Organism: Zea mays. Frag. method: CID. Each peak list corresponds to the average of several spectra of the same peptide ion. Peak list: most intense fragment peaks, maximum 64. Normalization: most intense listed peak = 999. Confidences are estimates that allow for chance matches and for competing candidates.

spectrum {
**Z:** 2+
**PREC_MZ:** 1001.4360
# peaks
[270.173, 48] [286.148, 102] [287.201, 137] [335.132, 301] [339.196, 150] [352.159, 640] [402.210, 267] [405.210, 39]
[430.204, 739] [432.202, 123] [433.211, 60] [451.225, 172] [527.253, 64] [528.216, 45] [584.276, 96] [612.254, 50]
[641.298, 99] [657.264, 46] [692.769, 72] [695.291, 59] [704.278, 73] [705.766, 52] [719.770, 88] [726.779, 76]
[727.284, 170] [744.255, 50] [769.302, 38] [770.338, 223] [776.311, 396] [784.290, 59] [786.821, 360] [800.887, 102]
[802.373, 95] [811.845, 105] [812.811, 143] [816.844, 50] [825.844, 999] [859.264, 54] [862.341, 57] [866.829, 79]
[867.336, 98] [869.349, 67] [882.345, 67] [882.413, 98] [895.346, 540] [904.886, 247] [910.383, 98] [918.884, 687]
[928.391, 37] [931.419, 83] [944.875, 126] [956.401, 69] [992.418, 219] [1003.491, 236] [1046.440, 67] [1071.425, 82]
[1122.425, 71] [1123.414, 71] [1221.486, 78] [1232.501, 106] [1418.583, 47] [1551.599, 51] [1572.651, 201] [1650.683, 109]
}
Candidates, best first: {"IVGC[Carbamidomethyl]PGGEGEDEHDVVWF": "99%"}
Chemical formula: C88H124N22O30S | Share of listed intensity explained: 70% | Order not shown by the fragments: G9-E10, H13-D14
Peak identities:
270.173 → b3
286.148 → int. VW
352.159 → y2
402.210 → a4
430.204 → b4
433.211 → y3-H2O
451.225 → y3
527.253 → b5
584.276 → b6
641.298 → b7
726.779 → b14++
770.338 → b8
776.311 → b15++
786.821 → y14++
802.373 → y6
816.844 → b16-H2O++
825.844 → b16++
866.829 → y15++
867.336 → y15++ M+1
895.346 → y16++
918.884 → b17++
931.419 → y7
944.875 → y17++
956.401 → b10
992.418 → p-H2O++
1046.440 → y8
1071.425 → b11
1232.501 → y10
1418.583 → y12
1551.599 → b15
1572.651 → y14
1650.683 → b16